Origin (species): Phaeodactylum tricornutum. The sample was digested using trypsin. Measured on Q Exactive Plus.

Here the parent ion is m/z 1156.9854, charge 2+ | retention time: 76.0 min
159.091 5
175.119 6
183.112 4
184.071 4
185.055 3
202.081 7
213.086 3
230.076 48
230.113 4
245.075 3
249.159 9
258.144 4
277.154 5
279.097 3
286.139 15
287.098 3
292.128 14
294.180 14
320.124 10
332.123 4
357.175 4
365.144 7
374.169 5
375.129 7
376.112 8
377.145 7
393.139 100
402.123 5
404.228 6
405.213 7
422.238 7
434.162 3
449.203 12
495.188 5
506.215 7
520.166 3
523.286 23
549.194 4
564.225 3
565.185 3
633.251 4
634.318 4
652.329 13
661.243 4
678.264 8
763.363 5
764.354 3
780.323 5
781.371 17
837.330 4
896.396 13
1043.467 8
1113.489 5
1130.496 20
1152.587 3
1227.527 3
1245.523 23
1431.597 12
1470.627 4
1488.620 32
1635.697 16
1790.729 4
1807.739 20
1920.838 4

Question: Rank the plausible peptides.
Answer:
1. NDYID(cam)FGWDSFDEETQFK	highly likely, 90%

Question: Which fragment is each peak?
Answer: 159.091 is W immonium, 202.081 is a2, 230.076 is b2, 230.113 is internal TQ, 245.075 is internal DE, 258.144 is internal ID(cam)-CO, 277.154 is y2-NH3, 279.097 is internal DY, 286.139 is internal ID(cam), 292.128 is internal D(cam)F-CO, 294.180 is y2, 320.124 is internal D(cam)F, 365.144 is a3, 375.129 is b3-H2O, 376.112 is b3-NH3, 377.145 is internal D(cam)FG, 393.139 is b3, 404.228 is y3-H2O, 405.213 is y3-NH3, 422.238 is y3, 449.203 is internal YID(cam), 523.286 is y4, 564.225 is internal DYID(cam), 634.318 is y5-H2O, 652.329 is y5, 661.243 is b5-NH3, 678.264 is b5, 763.363 is y6-H2O, 781.371 is y6, 896.396 is y7, 1043.467 is y8, 1130.496 is y9, 1245.523 is y10, 1431.597 is y11, 1488.620 is y12, 1635.697 is y13, 1807.739 is y14, 1920.838 is y15

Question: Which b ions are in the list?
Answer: b2, b3 and b5.

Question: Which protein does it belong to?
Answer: Fucoxanthin-chlorophyll a-c binding protein F, chloroplastic (FCPF, Q41094), residues 148 to 165; number of other genes with the same peptide: 1.

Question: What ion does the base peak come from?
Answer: m/z 393.139, ion b3, the first 3 residues (NDY), charge 1+.

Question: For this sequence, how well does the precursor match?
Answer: We calculate m/z 1156.9846, so the error is +0.7 ppm.